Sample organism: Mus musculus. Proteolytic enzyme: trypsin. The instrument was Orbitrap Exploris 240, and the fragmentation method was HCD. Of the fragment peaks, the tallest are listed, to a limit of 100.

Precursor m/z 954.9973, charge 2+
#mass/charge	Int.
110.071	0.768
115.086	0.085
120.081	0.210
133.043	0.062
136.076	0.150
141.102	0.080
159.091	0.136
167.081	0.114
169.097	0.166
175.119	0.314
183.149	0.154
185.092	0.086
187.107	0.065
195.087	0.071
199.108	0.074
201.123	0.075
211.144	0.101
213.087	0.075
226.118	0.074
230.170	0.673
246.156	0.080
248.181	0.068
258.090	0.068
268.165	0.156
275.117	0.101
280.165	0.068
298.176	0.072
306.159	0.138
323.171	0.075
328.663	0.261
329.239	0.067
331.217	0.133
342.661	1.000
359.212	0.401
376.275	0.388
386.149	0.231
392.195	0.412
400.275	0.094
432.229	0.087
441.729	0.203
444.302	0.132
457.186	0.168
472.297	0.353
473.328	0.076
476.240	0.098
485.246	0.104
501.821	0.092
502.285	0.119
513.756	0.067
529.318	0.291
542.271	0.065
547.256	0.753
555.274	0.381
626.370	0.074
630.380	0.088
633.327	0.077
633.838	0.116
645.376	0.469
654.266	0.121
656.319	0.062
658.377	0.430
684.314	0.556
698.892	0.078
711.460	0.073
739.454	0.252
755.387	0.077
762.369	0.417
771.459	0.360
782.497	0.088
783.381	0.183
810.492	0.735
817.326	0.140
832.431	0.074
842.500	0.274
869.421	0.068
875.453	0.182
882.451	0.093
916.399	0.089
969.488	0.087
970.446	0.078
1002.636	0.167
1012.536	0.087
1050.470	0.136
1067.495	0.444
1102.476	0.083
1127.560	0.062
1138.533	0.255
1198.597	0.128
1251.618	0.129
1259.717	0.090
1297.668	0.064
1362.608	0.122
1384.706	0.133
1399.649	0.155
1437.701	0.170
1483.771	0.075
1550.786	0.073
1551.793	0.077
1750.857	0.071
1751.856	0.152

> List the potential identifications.
(+229.16)-EIWLAPPQFYEMR (confidence 99%)

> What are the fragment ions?
120.081 imm F; 136.076 imm Y; 159.091 imm W; 175.119 y1; 230.170 intact tag; 306.159 y2; 323.171 int(PPQ); 331.217 a1; 359.212 b1; 444.302 a2; 472.297 b2; 630.380 a3; 658.377 b3; 771.459 b4; 842.500 b5; 970.446 y7; 1050.470 y8-NH3; 1067.495 y8; 1138.533 y9; 1251.618 y10; 1437.701 y11; 1550.786 y12; 1551.793 y12 M+1

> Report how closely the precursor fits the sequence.
Since the calculated m/z is 954.9976, the error works out to -0.3 ppm.

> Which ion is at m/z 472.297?
The m/z 472.297 peak is b2, meaning the first 2 residues (EI), charge 1+.